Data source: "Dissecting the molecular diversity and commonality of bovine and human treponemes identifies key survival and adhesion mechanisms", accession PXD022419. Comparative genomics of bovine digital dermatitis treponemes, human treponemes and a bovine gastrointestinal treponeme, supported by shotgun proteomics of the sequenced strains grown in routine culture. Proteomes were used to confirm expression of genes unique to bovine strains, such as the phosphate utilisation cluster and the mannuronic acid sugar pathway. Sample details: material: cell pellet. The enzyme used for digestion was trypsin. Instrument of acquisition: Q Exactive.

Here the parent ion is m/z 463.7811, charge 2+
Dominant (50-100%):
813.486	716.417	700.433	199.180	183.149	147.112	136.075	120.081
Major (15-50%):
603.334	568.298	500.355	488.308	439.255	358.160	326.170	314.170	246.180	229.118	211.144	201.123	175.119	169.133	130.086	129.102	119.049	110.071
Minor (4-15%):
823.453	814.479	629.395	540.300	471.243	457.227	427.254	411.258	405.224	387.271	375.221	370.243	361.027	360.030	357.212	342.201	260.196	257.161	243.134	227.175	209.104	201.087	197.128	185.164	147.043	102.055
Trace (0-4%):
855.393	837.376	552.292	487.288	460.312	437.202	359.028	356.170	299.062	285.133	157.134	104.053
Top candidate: IPLDLEVK, 0.99
Molecular formula: C43H75N9O13; Explained intensity: 41%; Source protein: Transposase (putative) YhgA-like domain-containing protein (HMPREF9195_02332, A0AA87NQ78); Order not fixed by the main ion series: I1-P2
Peak labels:
102.055: imm E
129.102: y1-H2O
130.086: y1-NH3
147.112: y1
183.149: a2
211.144: b2
246.180: y2
326.170: int(PLD)
342.201: int(LDL)
357.212: y3-H2O
358.160: int(DLE)
375.221: y3
411.258: a4
439.255: b4
457.227: int(DLEV)
471.243: int(LDLE)
488.308: y4
568.298: int(PLDLE)
603.334: y5
716.417: y6
Looks chimeric with: IIAEIIVR (2+, m/z 463.81): y1 175.119, b2 227.175, y3 387.271, b4 427.254, y4 500.355, y5 629.395, y6 700.433